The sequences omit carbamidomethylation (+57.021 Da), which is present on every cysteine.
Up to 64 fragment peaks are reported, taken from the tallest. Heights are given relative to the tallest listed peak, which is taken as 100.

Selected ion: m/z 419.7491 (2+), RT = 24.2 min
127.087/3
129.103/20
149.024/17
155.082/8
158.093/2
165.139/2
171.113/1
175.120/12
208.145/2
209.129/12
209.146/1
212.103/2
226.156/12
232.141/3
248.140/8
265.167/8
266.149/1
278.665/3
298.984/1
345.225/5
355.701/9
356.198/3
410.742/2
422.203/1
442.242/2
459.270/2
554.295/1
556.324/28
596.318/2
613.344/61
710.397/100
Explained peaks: 127.087 = int. PG-CO | 155.082 = int. PG | 158.093 = y1-NH3 | 171.113 = int. LG | 175.120 = y1 | 208.145 = b2-H2O | 209.129 = b2-NH3 | 212.103 = int. PN | 226.156 = b2 | 232.141 = y2 | 265.167 = b3-H2O | 266.149 = b3-NH3 | 278.665 = y5^2 | 345.225 = y3 | 355.701 = y7^2 | 410.742 = parent-H2O^2 | 442.242 = y4-NH3 | 459.270 = y4 | 556.324 = y5 | 596.318 = y6-NH3 | 613.344 = y6 | 710.397 = y7
Candidate: KPGPNLGR [very strong, 99%]
Modified residues: none
Calculated mass: 837.4821 Da
Protein's organism: Homo sapiens
Order not fixed by the main ion series: none

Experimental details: Species: Homo sapiens. Protein digestion was performed with trypsin. Fragmented using HCD.